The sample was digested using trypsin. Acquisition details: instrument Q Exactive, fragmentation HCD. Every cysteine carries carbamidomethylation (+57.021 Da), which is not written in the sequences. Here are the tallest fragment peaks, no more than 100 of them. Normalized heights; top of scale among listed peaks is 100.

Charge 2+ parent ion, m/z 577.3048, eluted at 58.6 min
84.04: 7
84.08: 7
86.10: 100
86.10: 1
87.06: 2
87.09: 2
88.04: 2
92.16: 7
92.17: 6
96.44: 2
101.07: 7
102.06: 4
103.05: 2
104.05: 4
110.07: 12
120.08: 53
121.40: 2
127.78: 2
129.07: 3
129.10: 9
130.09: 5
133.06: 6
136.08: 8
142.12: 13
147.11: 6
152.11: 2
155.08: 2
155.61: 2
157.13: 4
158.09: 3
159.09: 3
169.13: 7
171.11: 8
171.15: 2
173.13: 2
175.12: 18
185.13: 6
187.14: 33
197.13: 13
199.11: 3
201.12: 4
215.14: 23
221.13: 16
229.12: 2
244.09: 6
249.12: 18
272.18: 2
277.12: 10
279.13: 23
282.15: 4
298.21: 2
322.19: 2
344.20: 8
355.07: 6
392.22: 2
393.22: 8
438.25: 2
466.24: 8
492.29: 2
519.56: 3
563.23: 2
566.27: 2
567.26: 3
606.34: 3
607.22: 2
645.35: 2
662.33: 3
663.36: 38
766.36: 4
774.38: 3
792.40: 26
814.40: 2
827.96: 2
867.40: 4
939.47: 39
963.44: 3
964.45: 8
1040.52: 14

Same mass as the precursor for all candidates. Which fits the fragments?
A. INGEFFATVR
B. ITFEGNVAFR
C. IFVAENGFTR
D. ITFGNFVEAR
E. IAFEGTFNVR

Candidate B, ITFEGNVAFR.

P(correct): 99%
Assignments: 86.10 = imm. L/I, 120.08 = imm. F, 939.47 = y8, 663.36 = y6, 187.14 = a2, 792.40 = y7, 215.14 = b2, 175.12 = y1, 249.12 = internal TF, 221.13 = internal TF-28, 1040.52 = y9, 197.13 = b2-18, 277.12 = internal FE, 393.22 = y3, 171.11 = internal VA, 344.20 = b3-18, 84.04 = imm. E-18, 102.06 = imm. E, 606.34 = y5, 158.09 = y1-17, 322.19 = y2, 492.29 = y4, 87.06 = imm. N